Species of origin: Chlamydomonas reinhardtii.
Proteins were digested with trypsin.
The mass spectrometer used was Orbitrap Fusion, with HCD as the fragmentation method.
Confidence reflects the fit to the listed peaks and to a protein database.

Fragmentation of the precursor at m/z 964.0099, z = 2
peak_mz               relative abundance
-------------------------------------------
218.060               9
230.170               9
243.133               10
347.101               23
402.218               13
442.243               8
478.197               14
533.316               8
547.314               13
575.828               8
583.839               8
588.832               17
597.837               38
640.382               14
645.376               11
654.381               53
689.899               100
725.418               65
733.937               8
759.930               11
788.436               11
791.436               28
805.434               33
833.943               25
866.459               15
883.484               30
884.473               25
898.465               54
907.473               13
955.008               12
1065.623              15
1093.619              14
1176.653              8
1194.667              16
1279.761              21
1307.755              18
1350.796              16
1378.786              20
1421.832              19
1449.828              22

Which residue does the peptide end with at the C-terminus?
Leucine or isoleucine, written L/I.

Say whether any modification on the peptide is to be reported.
Affirmative: a TMT 6/10/11-plex tag on the N-terminus and carbamidomethylation on C13.

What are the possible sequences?
- (tmt)-GDRPVEPITIAAC(cam)GEL	firm, 99%

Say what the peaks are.
| m/z | ion |
|---|---|
| 218.060 | C(cam)G internal |
| 230.170 | tag ion |
| 243.133 | y2-H2O |
| 347.101 | C(cam)GE internal |
| 402.218 | b2 |
| 478.197 | y4 |
| 547.314 | b8^2 |
| 588.832 | b9-H2O^2 |
| 597.837 | b9^2 |
| 645.376 | b10-H2O^2 |
| 654.381 | b10^2 |
| 689.899 | b11^2 |
| 725.418 | b12^2 |
| 805.434 | b13^2 |
| 833.943 | b14^2 |
| 866.459 | b6-NH3 |
| 883.484 | b6 |
| 898.465 | b15^2 |
| 955.008 | prec-H2O^2 |
| 1065.623 | a8 |
| 1093.619 | b8 |
| 1176.653 | b9-H2O |
| 1194.667 | b9 |
| 1279.761 | a10 |
| 1307.755 | b10 |
| 1350.796 | a11 |
| 1378.786 | b11 |
| 1421.832 | a12 |
| 1449.828 | b12 |

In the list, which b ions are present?
b2, b6, b8, b9, b10, b11, b12, b13, b14 and b15.

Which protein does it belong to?
Peptidyl-prolyl cis-trans isomerase (CHLRE_12g495951v5, A8JDL5), residues 185 to 200.

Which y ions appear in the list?
y4.